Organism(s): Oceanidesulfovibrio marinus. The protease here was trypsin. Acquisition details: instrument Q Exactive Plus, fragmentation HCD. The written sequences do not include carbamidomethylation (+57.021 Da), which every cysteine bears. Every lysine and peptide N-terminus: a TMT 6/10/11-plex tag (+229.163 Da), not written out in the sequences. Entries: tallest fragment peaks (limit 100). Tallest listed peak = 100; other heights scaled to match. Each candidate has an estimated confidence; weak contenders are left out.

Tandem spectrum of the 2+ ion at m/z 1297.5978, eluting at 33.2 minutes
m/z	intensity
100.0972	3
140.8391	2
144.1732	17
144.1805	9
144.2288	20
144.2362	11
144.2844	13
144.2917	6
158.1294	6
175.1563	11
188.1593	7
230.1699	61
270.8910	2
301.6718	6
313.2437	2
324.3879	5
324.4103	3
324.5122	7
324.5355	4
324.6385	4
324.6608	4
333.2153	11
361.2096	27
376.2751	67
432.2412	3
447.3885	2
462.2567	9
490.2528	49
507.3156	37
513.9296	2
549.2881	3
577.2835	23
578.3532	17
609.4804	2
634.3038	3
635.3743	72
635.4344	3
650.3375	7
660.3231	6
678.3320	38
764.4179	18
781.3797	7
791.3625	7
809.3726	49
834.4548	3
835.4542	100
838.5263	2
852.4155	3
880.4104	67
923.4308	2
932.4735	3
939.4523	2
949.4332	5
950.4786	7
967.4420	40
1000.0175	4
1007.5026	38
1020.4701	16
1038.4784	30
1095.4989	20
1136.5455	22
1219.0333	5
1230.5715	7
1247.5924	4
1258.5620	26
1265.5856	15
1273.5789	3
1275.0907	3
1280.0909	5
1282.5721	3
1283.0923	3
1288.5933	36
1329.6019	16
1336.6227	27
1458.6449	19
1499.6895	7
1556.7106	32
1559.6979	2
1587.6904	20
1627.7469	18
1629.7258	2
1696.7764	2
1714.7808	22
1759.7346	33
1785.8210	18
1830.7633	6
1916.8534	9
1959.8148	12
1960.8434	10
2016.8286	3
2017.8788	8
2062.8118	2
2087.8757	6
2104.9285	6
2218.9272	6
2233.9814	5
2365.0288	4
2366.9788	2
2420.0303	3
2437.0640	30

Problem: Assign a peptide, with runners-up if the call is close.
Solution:
1. MESTMASAGYAEEGDAEGAMK (99%)

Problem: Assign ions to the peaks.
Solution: [(835.4542, "y6"), (635.3743, "y4"), (880.4104, "b6"), (376.2751, "y1"), (230.1699, "tag ion"), (809.3726, "b5"), (490.2528, "b2"), (967.4420, "b7"), (678.3320, "b4"), (1007.5026, "y8"), (507.3156, "y2"), (1288.5933, "prec-H2O++"), (1759.7346, "b15"), (1556.7106, "y13"), (1038.4784, "b8"), (1336.6227, "y11"), (361.2096, "b1"), (1258.5620, "b10"), (577.2835, "b3"), (1136.5455, "y9"), (1714.7808, "y15"), (1095.4989, "b9"), (1587.6904, "b13"), (1458.6449, "b12"), (764.4179, "y5"), (1627.7469, "y14"), (1785.8210, "y16"), (578.3532, "y3"), (1329.6019, "b11"), (1020.4701, "b8-H2O"), (1265.5856, "y10"), (1959.8148, "b17"), (333.2153, "a1"), (462.2567, "a2"), (1916.8534, "y17"), (791.3625, "b5-H2O"), (950.4786, "y7"), (1499.6895, "y12"), (650.3375, "a4"), (1230.5715, "a10"), (781.3797, "a5"), (1830.7633, "b16"), (2087.8757, "b19"), (2218.9272, "b20"), (2104.9285, "y19"), (660.3231, "b4-H2O"), (949.4332, "b7-H2O"), (2233.9814, "y20"), (932.4735, "y7-H2O"), (2016.8286, "b18"), (549.2881, "a3"), (852.4155, "a6"), (1559.6979, "a13"), (1696.7764, "y15-H2O"), (939.4523, "a7")]

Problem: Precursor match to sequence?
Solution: Since the calculated m/z is 1297.5949, the error works out to +2.3 ppm.

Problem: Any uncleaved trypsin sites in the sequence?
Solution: There are none.

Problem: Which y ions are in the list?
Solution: y1, y2, y3, y4, y5, y6, y7, y8, y9, y10, y11, y12, y13, y14, y15, y16, y17, y19 and y20.

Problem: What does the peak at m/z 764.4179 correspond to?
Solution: m/z 764.4179 = y5; the last 5 residues (EGAMK), charge 1+.